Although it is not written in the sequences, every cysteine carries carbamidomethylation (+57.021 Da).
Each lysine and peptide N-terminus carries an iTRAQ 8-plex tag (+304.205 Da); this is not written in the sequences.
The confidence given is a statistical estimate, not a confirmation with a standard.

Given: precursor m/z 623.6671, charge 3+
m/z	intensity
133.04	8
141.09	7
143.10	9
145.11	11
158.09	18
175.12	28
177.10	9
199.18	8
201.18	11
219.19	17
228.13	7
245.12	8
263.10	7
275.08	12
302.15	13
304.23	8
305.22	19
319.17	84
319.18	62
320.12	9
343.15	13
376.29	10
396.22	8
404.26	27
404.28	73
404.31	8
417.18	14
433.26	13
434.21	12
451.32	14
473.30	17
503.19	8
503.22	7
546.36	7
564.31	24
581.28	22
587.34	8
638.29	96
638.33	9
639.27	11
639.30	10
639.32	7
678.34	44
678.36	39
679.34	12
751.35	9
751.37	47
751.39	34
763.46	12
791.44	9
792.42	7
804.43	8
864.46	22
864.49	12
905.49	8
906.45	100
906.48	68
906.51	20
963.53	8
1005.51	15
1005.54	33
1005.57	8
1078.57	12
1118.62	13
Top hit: VCNLDVILGFDGSR
Confidence in the match: 0.99
Other possibilities: none in contention
Modifications: only the fixed ones; Precursor error: +1.4 ppm; Share of listed intensity explained: 51%; Bonds covered: 11 of 13; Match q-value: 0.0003; Source protein: Collagen type VI alpha 3 chain (COL6A3, A0ABI7X184); Protein positions: 1628-1641; Taxon: Felis catus; Precursor neutral mass: 1867.979 Da; Stretches of unproven order: F10-D11, G12-S13
Fragment annotation:
175.12,y1
319.17,y3
581.28,y5
638.29,y6
751.37,y7
864.46,y8
963.53,y9
1078.57,y10
404.28,b1
564.31,b2
678.36,b3
791.44,b4
906.48,b5
1005.54,b6
1118.62,b7
158.09,y1-NH3
245.12,y2-NH3
302.15,y3-NH3
417.18,y4-NH3
376.29,a1
228.13,int NL
263.10,int FD
275.08,int CN
503.19,int CNLD

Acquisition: The analysed material came from Felis catus. Recorded for this sample: time: 7 days post-infection. Peptides were produced with trypsin as the protease. Run on TripleTOF 5600.